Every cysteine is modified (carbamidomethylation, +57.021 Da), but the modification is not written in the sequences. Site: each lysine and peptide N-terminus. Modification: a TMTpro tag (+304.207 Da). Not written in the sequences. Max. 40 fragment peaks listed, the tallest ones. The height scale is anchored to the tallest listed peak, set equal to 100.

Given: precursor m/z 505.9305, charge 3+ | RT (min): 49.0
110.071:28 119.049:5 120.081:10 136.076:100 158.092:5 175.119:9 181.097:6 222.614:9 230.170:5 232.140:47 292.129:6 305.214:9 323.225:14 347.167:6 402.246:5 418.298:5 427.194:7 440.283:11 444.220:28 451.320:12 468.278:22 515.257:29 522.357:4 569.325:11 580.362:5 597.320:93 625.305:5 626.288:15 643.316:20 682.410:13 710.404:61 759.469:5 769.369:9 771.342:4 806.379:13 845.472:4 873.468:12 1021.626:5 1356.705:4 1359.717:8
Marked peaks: 136.076 [imm(Y)], 597.320 [b2], 710.404 [b3], 232.140 [y2], 515.257 [y5], 444.220 [y4], 468.278 [b1], 643.316 [y6], 626.288 [y6-NH3], 682.410 [a3], 806.379 [y7], 873.468 [b4], 440.283 [a1], 569.325 [a2], 305.214 [cleaved tag], 222.614 [y4++], 175.119 [y1], 427.194 [y4-NH3], 292.129 [internal-YQ], 347.167 [y3], 158.092 [y1-NH3], 625.305 [y6-H2O], 845.472 [a4]
Match: YEIYQAPDGR
Posterior probability: 99%
Other candidates: none in contention
Modifications: only the fixed ones; Molecular formula: C62[13C]7H103N15[15N]2O21; Calculated monoisotopic mass: 1514.7690 Da; Error: +0.4 ppm; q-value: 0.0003; Species: Rattus norvegicus; Measured neutral mass: 1514.770 Da; Order taken from the database: none

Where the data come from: The sample originates from Rattus norvegicus. Sample conditions: material: hippocampus; time: young adult (8 weeks old at start); tmt mix: ethanol gavage and water gavage rats; fraction: 18. Enzyme: trypsin. Note that the instrument was Q Exactive HF.